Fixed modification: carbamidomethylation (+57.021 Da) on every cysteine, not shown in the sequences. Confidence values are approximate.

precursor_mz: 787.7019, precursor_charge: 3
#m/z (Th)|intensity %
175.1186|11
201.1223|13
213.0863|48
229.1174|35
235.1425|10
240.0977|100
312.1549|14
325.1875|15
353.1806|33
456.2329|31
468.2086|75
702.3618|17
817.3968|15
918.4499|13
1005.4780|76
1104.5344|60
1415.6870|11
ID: [Gln->pyro-Glu]-QQIDYVESPDVVSTDFVGSHR
Reliability: very high
Lower-ranked matches: none
Modified residues: cyclisation to pyroglutamate on the N-terminus | Monoisotopic mass: 2360.0921 Da | Precursor mass error: -3.5 ppm | Intensity explained: 98% | Backbone bonds with an ion: 11 of 20
Explained peaks: 175.1186 (y1+); 201.1223 (ID-CO internal); 213.0863 (PD internal); 229.1174 (ID internal); 240.0977 (b2+); 312.1549 (PDV internal); 325.1875 (a3+); 353.1806 (b3+); 456.2329 (y4+); 468.2086 (b4+); 702.3618 (y6+); 817.3968 (y7+); 918.4499 (y8+); 1005.4780 (y9+); 1104.5344 (y10+); 1415.6870 (y13+)

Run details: The sample was prepared from Microbacterium sp. Conditions of this sample: strain: HG3. The protease here was trypsin. Mass spectrometer: Q Exactive HF.